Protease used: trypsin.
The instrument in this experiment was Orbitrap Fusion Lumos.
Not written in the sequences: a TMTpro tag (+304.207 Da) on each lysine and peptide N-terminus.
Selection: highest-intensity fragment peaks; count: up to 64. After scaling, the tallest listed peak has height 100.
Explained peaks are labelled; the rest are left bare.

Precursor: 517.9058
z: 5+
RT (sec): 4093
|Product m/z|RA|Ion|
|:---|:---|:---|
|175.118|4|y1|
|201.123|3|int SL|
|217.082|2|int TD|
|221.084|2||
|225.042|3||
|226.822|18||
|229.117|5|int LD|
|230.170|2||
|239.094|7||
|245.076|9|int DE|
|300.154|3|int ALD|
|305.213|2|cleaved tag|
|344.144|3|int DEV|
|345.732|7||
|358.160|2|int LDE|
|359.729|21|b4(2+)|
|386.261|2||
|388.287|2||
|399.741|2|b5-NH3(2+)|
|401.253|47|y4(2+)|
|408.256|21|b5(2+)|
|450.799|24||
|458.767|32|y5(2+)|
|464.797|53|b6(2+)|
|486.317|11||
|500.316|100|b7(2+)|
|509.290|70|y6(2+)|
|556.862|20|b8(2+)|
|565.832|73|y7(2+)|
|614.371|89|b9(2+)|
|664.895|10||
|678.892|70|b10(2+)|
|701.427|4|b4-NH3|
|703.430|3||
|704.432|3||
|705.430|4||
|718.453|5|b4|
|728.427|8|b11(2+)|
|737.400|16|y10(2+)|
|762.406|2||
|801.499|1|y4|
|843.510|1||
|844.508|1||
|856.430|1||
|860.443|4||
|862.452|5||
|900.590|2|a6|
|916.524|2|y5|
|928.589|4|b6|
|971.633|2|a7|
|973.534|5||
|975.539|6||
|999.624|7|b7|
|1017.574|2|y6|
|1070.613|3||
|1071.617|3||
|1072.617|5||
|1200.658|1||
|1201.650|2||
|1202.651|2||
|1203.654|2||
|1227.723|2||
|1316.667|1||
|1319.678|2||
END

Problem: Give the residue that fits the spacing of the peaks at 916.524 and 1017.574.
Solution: Gap of 101.050 observed, consistent with residue mass 101.048 for threonine (T).

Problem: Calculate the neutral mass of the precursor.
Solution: With 1.00728 as the proton mass, (m/z − 1.00728) × 5 = 2584.493 Da.

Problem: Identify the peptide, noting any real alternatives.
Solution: RGSLPIALDEVITDGHKR, near certain, 99%

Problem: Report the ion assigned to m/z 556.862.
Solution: m/z 556.862 is labelled b8(2+), which refers to the first 8 residues (RGSLPIAL), charge 2+.

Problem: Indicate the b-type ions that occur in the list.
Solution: b4, b5, b6, b7, b8, b9, b10 and b11.

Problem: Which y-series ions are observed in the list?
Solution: y1, y4, y5, y6, y7 and y10.